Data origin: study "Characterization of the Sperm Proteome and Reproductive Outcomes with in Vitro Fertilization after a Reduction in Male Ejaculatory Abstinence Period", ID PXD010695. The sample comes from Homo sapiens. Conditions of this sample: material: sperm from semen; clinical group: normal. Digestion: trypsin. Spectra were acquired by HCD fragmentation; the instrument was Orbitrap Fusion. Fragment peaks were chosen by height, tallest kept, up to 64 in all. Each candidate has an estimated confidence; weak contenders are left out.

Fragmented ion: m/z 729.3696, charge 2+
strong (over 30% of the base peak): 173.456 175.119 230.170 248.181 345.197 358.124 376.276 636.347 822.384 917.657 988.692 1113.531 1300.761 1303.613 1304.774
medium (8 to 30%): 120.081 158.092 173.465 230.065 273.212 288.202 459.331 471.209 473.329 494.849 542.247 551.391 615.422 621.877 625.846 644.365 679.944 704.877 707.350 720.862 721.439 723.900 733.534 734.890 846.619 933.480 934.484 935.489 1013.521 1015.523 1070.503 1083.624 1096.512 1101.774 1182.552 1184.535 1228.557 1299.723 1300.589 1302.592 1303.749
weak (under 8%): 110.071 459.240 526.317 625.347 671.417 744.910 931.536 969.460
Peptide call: [+229.1629]-N[+0.9840]NFTDFTNVR (prob. 90%)
Mods: a TMT 6/10/11-plex tag on the N-terminus and deamidation on N1 | Chemical formula: C61[13C]4H97N16[15N]O21 | Calculated mass: 1456.7149 Da | Error: +6.6 ppm | Cleavages seen: 8 of 9 | Taxon: Homo sapiens | Order not fixed by the main ion series: F3-T4
Identified fragments: 345.197 (b1) | 230.170 (intact tag) | 1113.531 (y9) | 636.347 (y5) | 822.384 (b5) | 175.119 (y1) | 707.350 (b4) | 120.081 (F immonium) | 1184.535 (b8) | 1070.503 (b7) | 158.092 (y1-NH3) | 1096.512 (y9-NH3) | 969.460 (b6) | 459.240 (b2)